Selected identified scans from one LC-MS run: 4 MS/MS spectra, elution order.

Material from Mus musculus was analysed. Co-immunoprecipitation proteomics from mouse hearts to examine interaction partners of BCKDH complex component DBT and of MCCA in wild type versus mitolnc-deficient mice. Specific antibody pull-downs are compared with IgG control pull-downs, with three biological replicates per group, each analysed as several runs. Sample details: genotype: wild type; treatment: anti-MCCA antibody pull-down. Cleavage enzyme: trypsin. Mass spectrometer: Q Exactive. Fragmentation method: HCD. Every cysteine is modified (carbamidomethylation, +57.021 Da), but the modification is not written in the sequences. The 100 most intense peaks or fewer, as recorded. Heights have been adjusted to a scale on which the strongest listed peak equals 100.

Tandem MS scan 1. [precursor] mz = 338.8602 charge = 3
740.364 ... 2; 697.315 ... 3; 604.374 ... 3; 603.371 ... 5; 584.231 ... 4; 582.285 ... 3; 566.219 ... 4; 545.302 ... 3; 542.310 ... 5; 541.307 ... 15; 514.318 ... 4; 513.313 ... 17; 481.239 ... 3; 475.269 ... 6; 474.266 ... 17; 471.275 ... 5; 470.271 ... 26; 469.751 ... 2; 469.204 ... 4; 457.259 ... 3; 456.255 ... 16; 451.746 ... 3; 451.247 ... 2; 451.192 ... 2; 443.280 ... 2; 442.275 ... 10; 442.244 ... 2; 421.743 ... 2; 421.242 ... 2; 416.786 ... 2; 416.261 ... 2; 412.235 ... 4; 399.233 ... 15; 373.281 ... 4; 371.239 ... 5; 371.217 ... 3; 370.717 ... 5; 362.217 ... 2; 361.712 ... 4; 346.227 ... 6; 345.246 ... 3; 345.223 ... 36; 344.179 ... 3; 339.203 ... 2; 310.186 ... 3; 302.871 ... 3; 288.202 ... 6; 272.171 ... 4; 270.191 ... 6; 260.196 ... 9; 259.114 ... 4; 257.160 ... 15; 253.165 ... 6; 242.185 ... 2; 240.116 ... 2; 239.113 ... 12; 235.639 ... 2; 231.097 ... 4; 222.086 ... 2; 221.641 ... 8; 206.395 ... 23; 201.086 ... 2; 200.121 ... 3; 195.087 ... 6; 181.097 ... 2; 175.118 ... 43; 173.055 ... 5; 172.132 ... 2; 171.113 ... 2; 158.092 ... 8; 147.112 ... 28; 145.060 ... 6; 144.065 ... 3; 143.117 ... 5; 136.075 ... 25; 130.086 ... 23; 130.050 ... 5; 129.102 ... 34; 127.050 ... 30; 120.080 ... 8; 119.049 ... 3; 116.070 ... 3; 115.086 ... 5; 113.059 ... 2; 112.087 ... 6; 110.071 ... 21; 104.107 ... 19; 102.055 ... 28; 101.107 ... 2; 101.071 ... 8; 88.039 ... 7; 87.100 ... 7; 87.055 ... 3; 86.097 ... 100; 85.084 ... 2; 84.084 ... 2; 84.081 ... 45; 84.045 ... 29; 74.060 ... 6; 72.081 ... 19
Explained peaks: 175.118 y1 +R | 288.202 y2 +L | 345.223 y3 +G | 474.266 y4 +E | 545.302 y5 +A | 451.247 y8^2 +REA | 270.191 b2 +LR | 399.233 b3 +E | 200.121 b3^2 | 470.271 b4 +A | 235.639 b4^2 | 541.307 b5 +A | 158.092 y1-NH3 | 456.255 y4-H2O | 442.244 y8-H2O^2 | 253.165 b2-NH3 | 371.239 a3 | 442.275 a4 | 513.313 a5 | 84.045 imm. E-H2O | 86.097 imm. L/I | 102.055 imm. E | 112.087 imm. R-NH3 | 87.100 imm. L/I M+1 | 346.227 y3 M+1 | 443.280 a4 M+1 | 457.259 y4-H2O M+1 | 471.275 b4 M+1 | 475.269 y4 M+1 | 514.318 a5 M+1 | 542.310 b5 M+1
Peptide: LREAAEGLR
Assignment confidence: 0.99
Modifications: none; Elemental formula: C42H75N15O14; Bonds covered: 8 of 8

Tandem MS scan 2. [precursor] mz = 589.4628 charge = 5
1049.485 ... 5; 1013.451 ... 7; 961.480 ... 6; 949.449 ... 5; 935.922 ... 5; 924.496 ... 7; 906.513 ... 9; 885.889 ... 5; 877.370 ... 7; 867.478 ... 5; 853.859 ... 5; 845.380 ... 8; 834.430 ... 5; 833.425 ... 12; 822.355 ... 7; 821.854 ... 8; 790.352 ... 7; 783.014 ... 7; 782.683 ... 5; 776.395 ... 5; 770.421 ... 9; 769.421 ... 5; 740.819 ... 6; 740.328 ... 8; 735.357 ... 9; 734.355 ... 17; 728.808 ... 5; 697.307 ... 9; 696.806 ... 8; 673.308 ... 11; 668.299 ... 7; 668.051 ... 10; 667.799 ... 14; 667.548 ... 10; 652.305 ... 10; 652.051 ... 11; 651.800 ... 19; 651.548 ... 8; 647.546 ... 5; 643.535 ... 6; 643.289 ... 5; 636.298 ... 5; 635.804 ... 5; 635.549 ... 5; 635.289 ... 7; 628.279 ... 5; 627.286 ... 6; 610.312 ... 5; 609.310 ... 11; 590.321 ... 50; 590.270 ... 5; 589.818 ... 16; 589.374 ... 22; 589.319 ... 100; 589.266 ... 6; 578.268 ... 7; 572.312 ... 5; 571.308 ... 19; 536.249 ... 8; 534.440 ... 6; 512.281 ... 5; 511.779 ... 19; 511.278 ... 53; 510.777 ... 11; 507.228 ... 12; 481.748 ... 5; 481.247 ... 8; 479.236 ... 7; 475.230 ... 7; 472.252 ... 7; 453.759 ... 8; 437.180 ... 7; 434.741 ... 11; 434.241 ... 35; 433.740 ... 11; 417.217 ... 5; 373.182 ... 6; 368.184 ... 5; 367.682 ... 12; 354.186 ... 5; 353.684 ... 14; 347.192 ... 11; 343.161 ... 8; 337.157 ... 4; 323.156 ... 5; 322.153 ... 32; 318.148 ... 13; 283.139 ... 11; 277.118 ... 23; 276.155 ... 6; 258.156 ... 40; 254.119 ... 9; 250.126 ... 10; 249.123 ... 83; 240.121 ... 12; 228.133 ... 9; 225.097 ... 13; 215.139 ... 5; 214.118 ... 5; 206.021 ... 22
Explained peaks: 322.153 y2 +M[+15.9949]R | 437.180 y3 +D | 536.249 y4 +V | 673.308 y5 +H | 337.157 y5^2 | 728.808 y11^2 | 853.859 y13^2 +YS | 697.307 y17^3 | 277.118 b2 +FE | 258.156 y2-CH4SO | 373.182 y3-CH4SO | 472.252 y4-CH4SO | 609.310 y5-CH4SO | 1013.451 y8-CH4SO | 696.806 y11-CH4SO^2 | 821.854 y13-CH4SO^2 | 628.279 b6-H2O | 249.123 a2 | 228.133 int. AGV | 283.139 int. PGQ | 507.228 int. PGQSH | 578.268 int. PGQSHA | 250.126 a2 M+1 | 323.156 y2 M+1 | 610.312 y5-CH4SO M+1 | 822.355 y13-CH4SO^2 M+1
Peptide: FEPGQSHAGVVQYSHNQM[+15.9949]QEHVDM[+15.9949]R
Assignment confidence: 0.90
Modifications: oxidation on M18 and oxidation on M24; Elemental formula: C123H183N39O42S2; Bonds covered: 8 of 24; Taxon: Mus musculus

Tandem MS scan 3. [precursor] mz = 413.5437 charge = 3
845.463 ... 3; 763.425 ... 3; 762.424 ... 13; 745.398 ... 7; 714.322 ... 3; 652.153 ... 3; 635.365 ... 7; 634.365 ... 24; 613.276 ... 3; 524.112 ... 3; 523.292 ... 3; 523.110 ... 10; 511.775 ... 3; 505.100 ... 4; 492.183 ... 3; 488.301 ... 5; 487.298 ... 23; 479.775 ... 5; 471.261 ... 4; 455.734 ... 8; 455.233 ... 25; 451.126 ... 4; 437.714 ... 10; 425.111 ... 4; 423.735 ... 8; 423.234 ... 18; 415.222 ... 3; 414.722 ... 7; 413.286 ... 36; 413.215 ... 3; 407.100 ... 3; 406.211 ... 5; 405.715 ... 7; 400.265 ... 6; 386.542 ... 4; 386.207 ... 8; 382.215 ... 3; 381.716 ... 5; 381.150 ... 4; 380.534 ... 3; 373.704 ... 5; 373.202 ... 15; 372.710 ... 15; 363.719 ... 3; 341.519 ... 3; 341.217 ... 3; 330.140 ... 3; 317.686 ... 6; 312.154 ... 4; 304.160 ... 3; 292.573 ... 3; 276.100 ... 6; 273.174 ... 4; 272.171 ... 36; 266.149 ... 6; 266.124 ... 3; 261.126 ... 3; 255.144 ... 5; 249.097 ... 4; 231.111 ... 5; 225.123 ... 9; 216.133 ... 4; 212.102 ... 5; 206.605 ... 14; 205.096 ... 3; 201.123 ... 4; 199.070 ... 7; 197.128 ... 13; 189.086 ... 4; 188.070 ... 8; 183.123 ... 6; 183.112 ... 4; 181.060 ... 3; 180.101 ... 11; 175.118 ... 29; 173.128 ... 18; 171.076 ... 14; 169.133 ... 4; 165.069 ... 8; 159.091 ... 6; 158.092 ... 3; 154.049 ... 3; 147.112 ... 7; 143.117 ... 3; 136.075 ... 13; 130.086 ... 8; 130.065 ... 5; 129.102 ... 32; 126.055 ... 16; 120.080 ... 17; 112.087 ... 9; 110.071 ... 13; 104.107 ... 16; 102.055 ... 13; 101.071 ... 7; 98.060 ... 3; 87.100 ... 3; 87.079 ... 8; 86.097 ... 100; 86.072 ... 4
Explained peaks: 175.118 y1 +R | 272.171 y2 +P | 400.265 y3 +K | 487.298 y4 +S | 634.365 y5 +F | 317.686 y5^2 | 762.424 y6 +Q | 381.716 y6^2 | 455.233 y7^2 +M[+15.9949] | 511.775 y8^2 +L | 341.519 y8^3 | 158.092 y1-NH3 | 255.144 y2-NH3 | 745.398 y6-NH3 | 372.710 y6-H2O^2 | 373.202 y6-NH3^2 | 845.463 y7-CH4SO | 423.234 y7-CH4SO^2 | 479.775 y8-CH4SO^2 | 199.070 b2-H2O | 312.154 b3-H2O | 102.055 a1 | 189.086 a2 | 173.128 int. SL-CO | 183.112 int. SL-H2O | 201.123 int. SL | 216.133 int. SK | 261.126 int. LM[+15.9949] | 276.100 int. M[+15.9949]Q | 86.097 imm. L/I | 101.071 imm. Q | 112.087 imm. R-NH3 | 120.080 imm. F | 87.100 imm. L/I M+1 | 273.174 y2 M+1 | 373.704 y6-NH3^2 M+1 | 382.215 y6^2 M+1 | 423.735 y7-CH4SO^2 M+1 | 455.734 y7^2 M+1 | 488.301 y4 M+1 | 635.365 y5 M+1 | 763.425 y6 M+1
Peptide: ESLM[+15.9949]QFSKPR
Assignment confidence: 0.99
Modifications: oxidation on M4; Elemental formula: C53H87N15O17S; Bonds covered: 8 of 9; Taxon: Mus musculus

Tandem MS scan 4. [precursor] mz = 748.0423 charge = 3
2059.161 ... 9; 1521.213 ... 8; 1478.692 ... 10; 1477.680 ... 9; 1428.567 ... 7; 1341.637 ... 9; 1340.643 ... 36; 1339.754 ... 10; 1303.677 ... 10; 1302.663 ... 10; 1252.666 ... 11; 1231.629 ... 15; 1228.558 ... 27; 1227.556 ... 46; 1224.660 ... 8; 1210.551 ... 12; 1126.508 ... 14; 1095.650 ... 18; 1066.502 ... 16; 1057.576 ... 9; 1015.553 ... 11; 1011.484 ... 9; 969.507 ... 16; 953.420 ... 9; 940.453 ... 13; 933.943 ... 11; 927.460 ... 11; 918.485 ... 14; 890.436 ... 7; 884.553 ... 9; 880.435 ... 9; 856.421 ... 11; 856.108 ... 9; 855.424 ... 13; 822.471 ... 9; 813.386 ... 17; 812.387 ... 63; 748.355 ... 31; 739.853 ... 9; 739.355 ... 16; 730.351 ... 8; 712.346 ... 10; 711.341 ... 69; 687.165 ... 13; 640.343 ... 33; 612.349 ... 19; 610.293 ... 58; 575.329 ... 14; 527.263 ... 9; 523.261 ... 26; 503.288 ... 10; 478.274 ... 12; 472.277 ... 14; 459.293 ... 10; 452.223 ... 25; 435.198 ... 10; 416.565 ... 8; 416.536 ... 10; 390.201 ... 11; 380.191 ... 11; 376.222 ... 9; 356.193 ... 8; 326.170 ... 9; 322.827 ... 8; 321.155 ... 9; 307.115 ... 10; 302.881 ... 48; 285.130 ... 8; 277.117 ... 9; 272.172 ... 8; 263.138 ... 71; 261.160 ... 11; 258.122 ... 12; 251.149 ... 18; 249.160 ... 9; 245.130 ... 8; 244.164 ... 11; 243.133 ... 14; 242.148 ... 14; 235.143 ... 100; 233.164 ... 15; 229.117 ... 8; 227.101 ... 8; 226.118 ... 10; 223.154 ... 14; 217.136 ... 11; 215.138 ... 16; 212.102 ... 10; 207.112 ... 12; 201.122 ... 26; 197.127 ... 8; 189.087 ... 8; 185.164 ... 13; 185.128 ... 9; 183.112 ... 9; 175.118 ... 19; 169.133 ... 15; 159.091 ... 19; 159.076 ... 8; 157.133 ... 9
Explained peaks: 175.118 y1 +R | 452.223 y4 +GGY | 523.261 y5 +A | 610.293 y6 +S | 711.341 y7 +T | 812.387 y8 +T | 940.453 y9 +Q | 1011.484 y10 +A | 1126.508 y11 +D | 1227.556 y12 +T | 1340.643 y13 +I | 739.355 y14^2 +H | 933.943 y17^2 +FEL | 263.138 b2 +VY | 376.222 b3 +L | 1015.553 b8 | 1231.629 b10 +TD | 1302.663 b11 +A | 321.155 y2-NH3 | 435.198 y4-NH3 | 730.351 y14-H2O^2 | 245.130 b2-H2O | 235.143 a2 | 159.076 int. SA | 189.087 int. TS | 197.127 int. IT-H2O | 215.138 int. IT | 223.154 int. LH-CO | 233.164 int. LF-CO | 243.133 int. EL | 251.149 int. LH | 261.160 int. LF | 277.117 int. FE | 380.191 int. ELH | 390.201 int. LFE | 503.288 int. LFEL | 527.263 int. FELH | 712.346 y7 M+1 | 739.853 y14^2 M+1 | 813.386 y8 M+1 | 1228.558 y12 M+1 | 1303.677 b11 M+1 | 1341.637 y13 M+1
Peptide: VYLFELHITDAQTTSAGGYR
Assignment confidence: 0.99
Modifications: none; Elemental formula: C101H152N26O32; Bonds covered: 14 of 19; Taxon: Mus musculus